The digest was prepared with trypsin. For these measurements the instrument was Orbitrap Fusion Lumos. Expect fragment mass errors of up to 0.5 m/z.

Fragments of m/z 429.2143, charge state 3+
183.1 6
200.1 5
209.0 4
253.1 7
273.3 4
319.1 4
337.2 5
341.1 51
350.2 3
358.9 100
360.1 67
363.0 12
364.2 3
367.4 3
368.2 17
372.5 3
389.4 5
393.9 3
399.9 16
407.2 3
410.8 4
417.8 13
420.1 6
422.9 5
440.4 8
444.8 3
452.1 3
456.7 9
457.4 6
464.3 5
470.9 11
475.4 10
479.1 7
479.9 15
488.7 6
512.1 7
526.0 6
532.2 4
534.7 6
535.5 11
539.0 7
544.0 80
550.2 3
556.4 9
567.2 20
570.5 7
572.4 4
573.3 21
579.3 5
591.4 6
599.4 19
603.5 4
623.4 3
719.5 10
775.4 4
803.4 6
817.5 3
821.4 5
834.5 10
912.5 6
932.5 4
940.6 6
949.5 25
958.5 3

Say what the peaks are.
183.1 -> b2-NH3+, 200.1 -> b2+, 337.2 -> b3+, 363.0 -> y9+++, 407.2 -> y3+, 417.8 -> y7++, 440.4 -> b8++, 452.1 -> b4+, 464.3 -> y4+, 475.4 -> y8++, 479.9 -> b9-H2O++, 544.0 -> y9++, 567.2 -> b5+, 570.5 -> b10++, 719.5 -> y6+, 834.5 -> y7+, 949.5 -> y8+

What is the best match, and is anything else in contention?
AQHDDVRGPYK - 99%

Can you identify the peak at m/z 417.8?
m/z 417.8 is due to y7++, that is, the last 7 residues (DVRGPYK), charge 2+.

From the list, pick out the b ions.
b2, b3, b4, b5, b8 and b10.